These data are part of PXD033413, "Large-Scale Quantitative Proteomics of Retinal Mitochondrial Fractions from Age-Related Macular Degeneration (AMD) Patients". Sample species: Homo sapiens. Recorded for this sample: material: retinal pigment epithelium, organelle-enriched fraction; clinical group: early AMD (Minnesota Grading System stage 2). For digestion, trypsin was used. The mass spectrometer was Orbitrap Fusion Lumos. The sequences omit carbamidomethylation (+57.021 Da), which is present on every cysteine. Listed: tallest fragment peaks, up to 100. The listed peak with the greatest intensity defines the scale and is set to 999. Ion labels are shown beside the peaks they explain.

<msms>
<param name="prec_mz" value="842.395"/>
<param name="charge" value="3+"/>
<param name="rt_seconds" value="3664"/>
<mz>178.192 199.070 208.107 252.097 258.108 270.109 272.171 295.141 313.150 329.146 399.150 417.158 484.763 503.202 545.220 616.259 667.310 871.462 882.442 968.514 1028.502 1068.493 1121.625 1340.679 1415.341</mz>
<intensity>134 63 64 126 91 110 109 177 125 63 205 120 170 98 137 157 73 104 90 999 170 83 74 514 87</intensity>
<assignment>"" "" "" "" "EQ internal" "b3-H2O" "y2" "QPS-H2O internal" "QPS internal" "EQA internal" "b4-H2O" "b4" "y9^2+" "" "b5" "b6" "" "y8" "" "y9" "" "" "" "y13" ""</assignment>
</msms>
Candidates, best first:
#1 (ac)-ASSEQAEQPSQPSSTPGSENVLPR 0.90
Monoisotopic mass: 2524.1678 Da
Share of listed intensity explained: 74%
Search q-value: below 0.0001
Source protein: Peroxisomal membrane protein PEX14 (PEX14, O75381)
Position in protein: 2-25
Neutral mass: 2524.163 Da
Order taken from the database: A1-E4, E7-Q11, P12-T15, G17-L22, P23-R24